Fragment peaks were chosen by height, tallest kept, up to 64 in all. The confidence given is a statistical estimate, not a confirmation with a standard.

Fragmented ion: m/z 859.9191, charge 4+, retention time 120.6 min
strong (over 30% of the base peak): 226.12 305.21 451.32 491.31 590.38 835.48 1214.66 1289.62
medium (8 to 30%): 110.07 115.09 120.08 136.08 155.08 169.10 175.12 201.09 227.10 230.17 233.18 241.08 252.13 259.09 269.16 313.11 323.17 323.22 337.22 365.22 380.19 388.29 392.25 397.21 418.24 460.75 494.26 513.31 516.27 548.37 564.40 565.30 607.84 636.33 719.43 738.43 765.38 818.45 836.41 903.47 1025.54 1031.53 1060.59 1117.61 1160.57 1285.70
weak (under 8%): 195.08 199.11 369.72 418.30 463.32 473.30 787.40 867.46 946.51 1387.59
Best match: [TMTpro]-SVVES[Phospho]DQEEPPGLEAAEAPGPQPPQPLQR
Estimated probability: 0.99
Alternatives: n/a
Backbone bonds with an ion: 13 of 28
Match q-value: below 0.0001
Protein match: Serine/threonine-protein kinase WNK2 (WNK2, Q9Y3S1)
Species: Homo sapiens
Peak annotations:
175.12 → y(1)
513.31 → y(4)
738.43 → y(6)
369.72 → y(6) 2+
835.48 → y(7)
418.24 → y(7) 2+
1060.59 → y(9)
1117.61 → y(10)
1214.66 → y(11)
607.84 → y(11) 2+
1285.70 → y(12)
1025.54 → y(20) 2+
392.25 → b(1)
491.31 → b(2)
590.38 → b(3)
719.43 → b(4)
1387.59 → b(9)
818.45 → y(7)-NH3
946.51 → y(8)-NH3
473.30 → b(2)-H2O
903.47 → b(6)-H3PO4
1031.53 → b(7)-H3PO4
1160.57 → b(8)-H3PO4
1289.62 → b(9)-H3PO4
463.32 → a(2)
155.08 → internal PG
169.10 → internal AP
199.11 → internal EP-CO
201.09 → internal EA
226.12 → internal PQ
227.10 → internal EP
241.08 → internal EE-H2O
252.13 → internal PPG
259.09 → internal EE
323.17 → internal PQP
365.22 → internal PPGL
380.19 → internal PGPQ
397.21 → internal PGLE
494.26 → internal PPGLE
565.30 → internal PPGLEA
305.21 → intact tag

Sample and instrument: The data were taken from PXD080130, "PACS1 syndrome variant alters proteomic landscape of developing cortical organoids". Species sampled: Homo sapiens. Digestion: trypsin. Spectra were recorded on Orbitrap Fusion Lumos using HCD fragmentation.